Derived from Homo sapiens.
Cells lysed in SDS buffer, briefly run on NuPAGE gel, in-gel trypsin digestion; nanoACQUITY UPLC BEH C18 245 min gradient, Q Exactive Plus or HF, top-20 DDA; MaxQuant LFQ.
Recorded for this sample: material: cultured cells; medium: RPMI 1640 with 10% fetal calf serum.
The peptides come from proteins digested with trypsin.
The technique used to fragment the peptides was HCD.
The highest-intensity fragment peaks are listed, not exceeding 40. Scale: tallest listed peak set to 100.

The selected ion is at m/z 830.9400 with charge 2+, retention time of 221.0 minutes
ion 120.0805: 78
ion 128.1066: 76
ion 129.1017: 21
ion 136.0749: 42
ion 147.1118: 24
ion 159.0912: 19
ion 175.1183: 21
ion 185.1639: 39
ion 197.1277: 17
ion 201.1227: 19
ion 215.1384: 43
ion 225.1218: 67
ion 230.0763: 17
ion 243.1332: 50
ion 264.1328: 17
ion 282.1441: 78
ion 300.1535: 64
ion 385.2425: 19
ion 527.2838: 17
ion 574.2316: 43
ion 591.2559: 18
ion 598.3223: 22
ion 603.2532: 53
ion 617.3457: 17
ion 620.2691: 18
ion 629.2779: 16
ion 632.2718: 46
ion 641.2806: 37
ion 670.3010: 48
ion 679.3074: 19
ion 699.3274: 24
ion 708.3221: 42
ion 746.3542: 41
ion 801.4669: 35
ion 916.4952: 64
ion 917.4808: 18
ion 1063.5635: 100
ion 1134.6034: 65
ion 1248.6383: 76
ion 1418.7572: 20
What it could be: {"[Acetyl]-LSGLNAFDIAEELVK": "99%"}
Modifications: acetylation on the N-terminus; Formula: C75H121N17O25; Theoretical neutral mass: 1659.8720 Da; Bond coverage: 9 of 14; Protein match: Methyl-CpG-binding domain protein 3 (MBD3, O95983); Taxon: Homo sapiens
Fragment assignments:
ion 120.0805: 78 = Imm-F
ion 128.1066: 76 = a1
ion 129.1017: 21 = y1-H2O
ion 136.0749: 42 = unassigned
ion 147.1118: 24 = y1
ion 159.0912: 19 = unassigned
ion 175.1183: 21 = unassigned
ion 185.1639: 39 = unassigned
ion 197.1277: 17 = unassigned
ion 201.1227: 19 = unassigned
ion 215.1384: 43 = a2
ion 225.1218: 67 = b2-H2O
ion 230.0763: 17 = unassigned
ion 243.1332: 50 = b2
ion 264.1328: 17 = unassigned
ion 282.1441: 78 = b3-H2O
ion 300.1535: 64 = b3
ion 385.2425: 19 = unassigned
ion 527.2838: 17 = b5
ion 574.2316: 43 = unassigned
ion 591.2559: 18 = unassigned
ion 598.3223: 22 = b6
ion 603.2532: 53 = unassigned
ion 617.3457: 17 = y5
ion 620.2691: 18 = unassigned
ion 629.2779: 16 = unassigned
ion 632.2718: 46 = unassigned
ion 641.2806: 37 = unassigned
ion 670.3010: 48 = unassigned
ion 679.3074: 19 = unassigned
ion 699.3274: 24 = unassigned
ion 708.3221: 42 = unassigned
ion 746.3542: 41 = unassigned
ion 801.4669: 35 = y7
ion 916.4952: 64 = y8
ion 917.4808: 18 = unassigned
ion 1063.5635: 100 = y9
ion 1134.6034: 65 = y10
ion 1248.6383: 76 = y11
ion 1418.7572: 20 = y13